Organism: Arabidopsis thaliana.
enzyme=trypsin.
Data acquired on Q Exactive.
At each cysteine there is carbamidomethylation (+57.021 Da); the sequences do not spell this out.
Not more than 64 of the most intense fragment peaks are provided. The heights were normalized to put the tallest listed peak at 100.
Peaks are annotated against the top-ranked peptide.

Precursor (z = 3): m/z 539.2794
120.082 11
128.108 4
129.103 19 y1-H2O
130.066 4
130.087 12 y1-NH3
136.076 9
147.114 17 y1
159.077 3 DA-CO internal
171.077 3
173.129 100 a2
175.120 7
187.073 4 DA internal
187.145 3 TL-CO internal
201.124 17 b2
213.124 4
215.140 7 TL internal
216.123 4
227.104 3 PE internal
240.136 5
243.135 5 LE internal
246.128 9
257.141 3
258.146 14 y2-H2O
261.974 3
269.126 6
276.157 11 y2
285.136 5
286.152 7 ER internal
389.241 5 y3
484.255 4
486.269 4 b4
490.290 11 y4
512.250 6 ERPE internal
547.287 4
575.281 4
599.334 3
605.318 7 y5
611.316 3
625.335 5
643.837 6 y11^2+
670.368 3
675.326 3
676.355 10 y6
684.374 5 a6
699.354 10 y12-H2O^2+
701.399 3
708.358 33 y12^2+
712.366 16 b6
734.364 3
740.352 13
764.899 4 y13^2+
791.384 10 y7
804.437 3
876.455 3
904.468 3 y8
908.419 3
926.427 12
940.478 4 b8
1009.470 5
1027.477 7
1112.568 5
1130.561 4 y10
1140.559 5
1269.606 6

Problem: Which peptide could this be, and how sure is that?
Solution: SLERPELDADTLEK 99%